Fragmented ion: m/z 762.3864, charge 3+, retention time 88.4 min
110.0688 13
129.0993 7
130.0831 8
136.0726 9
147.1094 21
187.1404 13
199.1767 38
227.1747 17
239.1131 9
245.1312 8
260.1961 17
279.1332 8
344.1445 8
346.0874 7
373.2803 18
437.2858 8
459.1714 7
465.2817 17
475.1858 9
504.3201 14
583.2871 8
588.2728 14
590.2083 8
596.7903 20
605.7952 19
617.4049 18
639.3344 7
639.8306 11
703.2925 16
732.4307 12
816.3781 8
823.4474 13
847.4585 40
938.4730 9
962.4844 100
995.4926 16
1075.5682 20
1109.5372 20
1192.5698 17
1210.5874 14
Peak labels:
* 147.1094 = y1
* 129.0993 = y1-H2O
* 130.0831 = y1-NH3
Candidate: (+42.01)-MADLDVPPQVSQSKTRDLDK, probability 55%; another sequence or form, probability 45%
Observed mass: 2284.137 Da

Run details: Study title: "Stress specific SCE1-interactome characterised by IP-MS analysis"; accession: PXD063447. Organism of origin: Arabidopsis thaliana. Stress-specific interactors of the SUMO E2 enzyme SCE1 were studied by anti-GFP immunoprecipitation from Arabidopsis root cultures under control, salt, mannitol and flg22 treatments. Root lines expressing GFP-tagged VAM3 or SHR served as negative controls for non-specific binding. Sample conditions: material: root culture anti-GFP immunoprecipitate; genotype: pMDS1-SHR (GFP negative control line). The digesting enzyme was trypsin. Run on Q Exactive.